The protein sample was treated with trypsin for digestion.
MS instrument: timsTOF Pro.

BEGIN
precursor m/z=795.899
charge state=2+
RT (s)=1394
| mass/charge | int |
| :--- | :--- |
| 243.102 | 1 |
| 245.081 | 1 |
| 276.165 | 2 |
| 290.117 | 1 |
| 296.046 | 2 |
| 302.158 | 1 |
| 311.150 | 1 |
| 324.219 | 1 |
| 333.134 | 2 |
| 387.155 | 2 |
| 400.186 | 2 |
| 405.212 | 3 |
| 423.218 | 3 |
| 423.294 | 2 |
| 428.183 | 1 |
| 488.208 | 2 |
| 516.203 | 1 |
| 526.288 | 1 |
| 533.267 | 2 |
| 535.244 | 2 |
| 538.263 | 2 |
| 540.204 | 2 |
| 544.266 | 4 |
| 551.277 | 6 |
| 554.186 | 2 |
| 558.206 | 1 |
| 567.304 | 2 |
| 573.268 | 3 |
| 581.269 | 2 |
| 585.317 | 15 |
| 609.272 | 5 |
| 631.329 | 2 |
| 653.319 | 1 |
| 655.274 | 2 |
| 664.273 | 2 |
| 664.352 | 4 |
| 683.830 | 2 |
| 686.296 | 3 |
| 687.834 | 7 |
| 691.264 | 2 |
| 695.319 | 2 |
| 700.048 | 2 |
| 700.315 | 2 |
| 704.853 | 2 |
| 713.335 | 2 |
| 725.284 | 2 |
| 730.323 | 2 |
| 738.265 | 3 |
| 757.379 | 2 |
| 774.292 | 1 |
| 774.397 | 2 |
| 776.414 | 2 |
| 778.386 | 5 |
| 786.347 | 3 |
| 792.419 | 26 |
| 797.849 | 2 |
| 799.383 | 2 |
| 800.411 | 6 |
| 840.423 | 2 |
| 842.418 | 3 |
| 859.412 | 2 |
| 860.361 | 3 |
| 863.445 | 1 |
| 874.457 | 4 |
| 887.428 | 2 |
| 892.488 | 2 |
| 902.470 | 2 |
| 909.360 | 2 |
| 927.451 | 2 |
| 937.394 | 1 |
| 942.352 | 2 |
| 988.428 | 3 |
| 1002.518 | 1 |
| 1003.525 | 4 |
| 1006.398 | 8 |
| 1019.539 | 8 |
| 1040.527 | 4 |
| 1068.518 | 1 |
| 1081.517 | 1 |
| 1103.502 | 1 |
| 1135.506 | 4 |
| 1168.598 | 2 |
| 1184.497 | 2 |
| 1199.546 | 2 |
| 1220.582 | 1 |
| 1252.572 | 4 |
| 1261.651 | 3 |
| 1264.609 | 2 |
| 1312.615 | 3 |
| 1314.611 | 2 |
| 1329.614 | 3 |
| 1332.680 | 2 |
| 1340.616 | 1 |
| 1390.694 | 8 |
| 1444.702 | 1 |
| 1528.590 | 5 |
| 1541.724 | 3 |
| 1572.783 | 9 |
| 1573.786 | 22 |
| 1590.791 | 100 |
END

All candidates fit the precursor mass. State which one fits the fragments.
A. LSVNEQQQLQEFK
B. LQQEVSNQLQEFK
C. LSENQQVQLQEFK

(C)
Compare the matched b and y ions: 9 for A, 8 for B and 13 for C.

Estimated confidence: secure
Peaks accounted for:
405.212: y3-H2O
423.218: y3
533.267: y4-H2O
551.277: y4
631.329: y10^2
664.352: y5
700.315: b6
774.397: y6-H2O
792.419: y6
799.383: b7
874.457: y7-NH3
927.451: b8
1002.518: y8-NH3
1019.539: y8
1040.527: b9
1168.598: b10
1261.651: y10
1390.694: y11
1444.702: b12
1590.791: prec